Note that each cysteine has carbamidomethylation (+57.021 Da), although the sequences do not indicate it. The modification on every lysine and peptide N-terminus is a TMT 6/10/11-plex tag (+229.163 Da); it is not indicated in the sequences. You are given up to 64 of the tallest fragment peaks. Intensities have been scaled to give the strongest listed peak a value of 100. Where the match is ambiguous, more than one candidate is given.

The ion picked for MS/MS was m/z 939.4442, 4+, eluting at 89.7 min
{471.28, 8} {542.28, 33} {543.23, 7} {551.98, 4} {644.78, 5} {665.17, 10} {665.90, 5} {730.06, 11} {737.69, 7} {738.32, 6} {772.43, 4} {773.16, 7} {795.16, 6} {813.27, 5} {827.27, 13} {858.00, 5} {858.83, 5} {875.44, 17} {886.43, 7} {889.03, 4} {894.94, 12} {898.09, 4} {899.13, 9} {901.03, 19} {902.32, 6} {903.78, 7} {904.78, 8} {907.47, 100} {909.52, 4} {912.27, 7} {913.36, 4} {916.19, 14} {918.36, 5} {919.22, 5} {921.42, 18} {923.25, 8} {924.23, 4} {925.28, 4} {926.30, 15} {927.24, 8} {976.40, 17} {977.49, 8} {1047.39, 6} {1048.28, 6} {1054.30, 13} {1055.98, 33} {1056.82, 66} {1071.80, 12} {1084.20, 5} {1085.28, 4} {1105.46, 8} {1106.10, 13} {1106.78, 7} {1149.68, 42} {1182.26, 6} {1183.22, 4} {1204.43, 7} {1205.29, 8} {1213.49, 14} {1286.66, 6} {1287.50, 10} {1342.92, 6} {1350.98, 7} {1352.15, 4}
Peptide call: QLAPGMVQQM[+15.9949]QSVCSDCN[+0.9840]GEGEVINEKDR
ID confidence: 80%
Not ruled out: other (confidence 20%)
Observed mass: 3753.748 Da
Ion assignments:
- y13 2+, 875.44
- y15 2+, 976.40
- y16 2+, 1056.82
- y17 2+, 1106.10
- y18 2+, 1149.68
- y20 2+, 1287.50
- y21 2+, 1350.98
- y21 3+, 901.03
- y26 3+, 1071.80
- b2, 471.28
- b3, 542.28
- b6, 827.27
- b7, 926.30
- b8, 1054.30
- b10 2+, 665.17
- b14 2+, 902.32
- y19 2+ or y8-H2O, 1213.49
- b3 M+1, 543.23
- b7 M+1, 927.24

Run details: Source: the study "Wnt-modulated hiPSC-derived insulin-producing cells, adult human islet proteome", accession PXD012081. The sample under study is from Homo sapiens. Sample conditions: run type: fraction series; material: hiPSC-derived pancreatic endocrine cells and adult pancreatic islets (mixed in TMT pool); extract: basic pH reversed-phase peptide fraction. The protease here was trypsin. Tandem mass spectra were obtained on Orbitrap Fusion by means of CID fragmentation. Fragment tolerance: 0.5 m/z.